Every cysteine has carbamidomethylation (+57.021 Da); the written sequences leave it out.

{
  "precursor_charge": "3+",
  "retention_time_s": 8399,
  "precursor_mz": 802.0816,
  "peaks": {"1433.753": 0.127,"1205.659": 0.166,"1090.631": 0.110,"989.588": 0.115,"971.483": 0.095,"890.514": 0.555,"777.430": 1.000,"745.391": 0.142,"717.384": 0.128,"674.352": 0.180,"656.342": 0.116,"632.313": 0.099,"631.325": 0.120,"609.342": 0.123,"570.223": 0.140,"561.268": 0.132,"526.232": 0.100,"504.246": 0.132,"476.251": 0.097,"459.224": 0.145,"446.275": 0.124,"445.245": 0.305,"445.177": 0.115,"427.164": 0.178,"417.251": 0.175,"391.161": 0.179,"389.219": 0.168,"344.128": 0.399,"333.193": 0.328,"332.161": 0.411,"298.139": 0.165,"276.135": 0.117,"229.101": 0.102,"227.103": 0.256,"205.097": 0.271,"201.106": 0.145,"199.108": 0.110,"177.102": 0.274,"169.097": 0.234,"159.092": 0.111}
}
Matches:
1. GFADLGIAPEPMDTVLPAYLWK	0.99
Formula: C114H170N24O31S | Theoretical neutral mass: 2403.2185 Da | Mass error: +1.9 ppm | Intensity explained: 91% | Bond coverage: 16 of 21 | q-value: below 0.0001 | Precursor neutral mass: 2403.223 Da
Matched peaks: 777.430 (y6); 890.514 (y7); 332.161 (int. PAY); 344.128 (int. PMD); 333.193 (y2); 445.245 (int. LPAY); 177.102 (a2); 205.097 (b2); 227.103 (int. PE); 169.097 (int. AP); 674.352 (b7); 391.161 (b4); 389.219 (y6++); 1205.659 (y10); 298.139 (int. APE); 201.106 (int. PM-CO); 745.391 (b8); 570.223 (int. PEPMD); 561.268 (b6); 504.246 (b5); 717.384 (y12++); 1433.753 (y12); 446.275 (y3); 609.342 (y4); 631.325 (int. PAYLW); 276.135 (b3); 656.342 (b7-H2O); 989.588 (y8); 445.177 (int. PMDT); 159.092 (immonium W); 199.108 (int. PE-CO); 1090.631 (y9); 229.101 (int. PM); 476.251 (a5); 971.483 (b10)

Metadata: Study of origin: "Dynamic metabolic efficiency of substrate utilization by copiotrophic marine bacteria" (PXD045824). Organisms in this study: Alteromonas macleodii and Ruegeria pomeroyi DSS-3. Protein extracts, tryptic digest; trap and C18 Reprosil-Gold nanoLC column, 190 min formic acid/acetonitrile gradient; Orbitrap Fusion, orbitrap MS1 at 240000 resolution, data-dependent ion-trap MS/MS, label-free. Recorded for this sample: strain: DSS-3; material: cells; medium: glucose + acetate. Proteins were subjected to digestion with trypsin. For these measurements the instrument was Orbitrap Fusion.